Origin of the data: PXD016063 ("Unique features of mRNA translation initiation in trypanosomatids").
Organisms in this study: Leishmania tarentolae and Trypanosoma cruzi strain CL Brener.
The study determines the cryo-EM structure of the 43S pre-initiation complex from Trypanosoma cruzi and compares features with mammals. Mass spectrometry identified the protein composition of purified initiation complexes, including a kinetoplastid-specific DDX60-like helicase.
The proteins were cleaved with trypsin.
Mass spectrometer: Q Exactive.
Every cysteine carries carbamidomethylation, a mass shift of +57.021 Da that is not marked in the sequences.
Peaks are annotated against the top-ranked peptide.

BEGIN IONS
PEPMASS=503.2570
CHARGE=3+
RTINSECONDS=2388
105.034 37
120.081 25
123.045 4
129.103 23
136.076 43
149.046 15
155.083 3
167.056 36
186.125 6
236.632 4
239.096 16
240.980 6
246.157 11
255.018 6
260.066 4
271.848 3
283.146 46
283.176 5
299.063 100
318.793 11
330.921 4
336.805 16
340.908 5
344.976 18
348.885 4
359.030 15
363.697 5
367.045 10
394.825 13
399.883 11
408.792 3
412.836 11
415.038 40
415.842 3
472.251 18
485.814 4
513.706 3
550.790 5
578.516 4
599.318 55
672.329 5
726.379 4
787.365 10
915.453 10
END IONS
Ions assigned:
246.16 y(2)+
472.25 y(4)+
236.63 y(4)++
672.33 y(6)+
787.37 y(7)+
915.45 y(8)+
550.79 y(10)++
599.32 y(11)++
399.88 y(11)+++
283.15 a(2)+
283.18 int PGK
120.08 immonium F
136.08 immonium Y
Ranked matches:
#1 YFPGKKDAEPEAR	99%
Formula: C68H102N18O21 | Bond coverage: 7 of 12 | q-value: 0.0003 | Neutral mass: 1506.749 Da | Residues whose order the peaks leave open: Y1-F2, G4-K5, A8-E9, P10-E11, A12-R13